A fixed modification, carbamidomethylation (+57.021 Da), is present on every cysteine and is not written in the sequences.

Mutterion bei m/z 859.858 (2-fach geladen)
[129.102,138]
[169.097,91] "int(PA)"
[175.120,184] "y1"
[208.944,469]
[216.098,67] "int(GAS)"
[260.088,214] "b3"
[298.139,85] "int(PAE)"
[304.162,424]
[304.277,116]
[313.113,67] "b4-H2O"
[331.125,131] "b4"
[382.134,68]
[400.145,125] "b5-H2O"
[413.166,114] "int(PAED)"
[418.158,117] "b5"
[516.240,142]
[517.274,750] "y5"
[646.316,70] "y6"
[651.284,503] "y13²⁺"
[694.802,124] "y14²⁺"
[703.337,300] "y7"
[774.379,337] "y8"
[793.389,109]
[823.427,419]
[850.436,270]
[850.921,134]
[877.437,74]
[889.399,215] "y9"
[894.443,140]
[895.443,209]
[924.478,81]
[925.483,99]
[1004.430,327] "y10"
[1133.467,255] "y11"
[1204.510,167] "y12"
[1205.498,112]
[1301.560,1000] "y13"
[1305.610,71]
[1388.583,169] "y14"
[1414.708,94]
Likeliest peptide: SDGASPAEDDAGEPASSR
Conf.: 99%
Lower-ranked matches: none found
Chemical formula: C66H103N21O33 | Theoretical neutral mass: 1717.7027 Da | Matched intensity: 63% | Bonds covered: 12 of 17 | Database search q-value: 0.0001 | Source protein: CBF/Mak21 family protein (TGGT1_319658, S7VSW5) | Protein's organism: Toxoplasma gondii | Stretches of unproven order: S1-G3, P14-S17

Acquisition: The origin of the sample is Toxoplasma gondii GT1. Sample details: material: tachyzoites. Proteins were digested with trypsin. Instrument | Q Exactive.